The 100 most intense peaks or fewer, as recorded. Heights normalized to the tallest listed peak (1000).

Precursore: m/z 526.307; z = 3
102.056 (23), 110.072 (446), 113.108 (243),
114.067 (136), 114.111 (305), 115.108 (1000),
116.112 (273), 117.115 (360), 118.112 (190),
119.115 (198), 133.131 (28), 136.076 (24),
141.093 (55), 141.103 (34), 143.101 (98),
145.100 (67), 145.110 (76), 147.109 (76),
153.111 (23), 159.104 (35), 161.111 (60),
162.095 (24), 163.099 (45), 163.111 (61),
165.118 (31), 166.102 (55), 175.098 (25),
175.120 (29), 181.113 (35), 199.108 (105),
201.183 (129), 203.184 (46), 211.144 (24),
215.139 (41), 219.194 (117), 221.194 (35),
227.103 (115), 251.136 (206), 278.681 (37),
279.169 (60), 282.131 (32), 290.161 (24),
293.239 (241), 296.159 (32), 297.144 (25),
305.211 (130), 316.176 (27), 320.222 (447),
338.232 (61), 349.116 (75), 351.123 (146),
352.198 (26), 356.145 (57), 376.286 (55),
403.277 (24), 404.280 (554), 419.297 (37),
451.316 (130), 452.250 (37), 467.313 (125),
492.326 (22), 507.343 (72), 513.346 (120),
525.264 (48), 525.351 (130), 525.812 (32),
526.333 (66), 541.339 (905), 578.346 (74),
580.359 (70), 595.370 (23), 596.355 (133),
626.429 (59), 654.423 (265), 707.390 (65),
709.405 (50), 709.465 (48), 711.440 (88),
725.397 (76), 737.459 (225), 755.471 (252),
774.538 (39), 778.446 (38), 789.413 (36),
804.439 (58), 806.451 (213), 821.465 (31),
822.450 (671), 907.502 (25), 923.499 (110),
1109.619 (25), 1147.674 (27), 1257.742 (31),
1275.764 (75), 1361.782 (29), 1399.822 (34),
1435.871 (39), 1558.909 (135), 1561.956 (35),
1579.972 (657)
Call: (+304.21)-VHLTP(+15.99)EEK(+304.21), probability 25%; or another sequence or form, probability 75%
Neutral mass: 1575.899 Da
Ion assignments: 451.316 (y1 +K(+304.21)), 580.359 (y2 +E), 709.405 (y3 +E), 822.450 (y4 +P(+15.99)), 923.499 (y5 +T), 404.280 (b1 +(+304.21)-V), 541.339 (b2 +H), 654.423 (b3 +L), 755.471 (b4 +T), 804.439 (y4-18), 737.459 (b4-18), 376.286 (a1), 513.346 (a2), 626.429 (a3), 215.139 (int. LT), 352.198 (int. HLT), 102.056 (Imm-E), 110.072 (Imm-H), 305.211 (intact tag), 113.108 (reporter), 114.111 (reporter), 115.108 (reporter), 116.112 (reporter), 117.115 (reporter), 118.112 (reporter), 119.115 (reporter)

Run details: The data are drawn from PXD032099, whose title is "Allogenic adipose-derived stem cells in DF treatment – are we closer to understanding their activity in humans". Sample origin: Homo sapiens. Protease used: trypsin. The measurements were made on Q Exactive. The peak lists were processed by MaxQuant, which moves fragments of known charge to their 1+ m/z.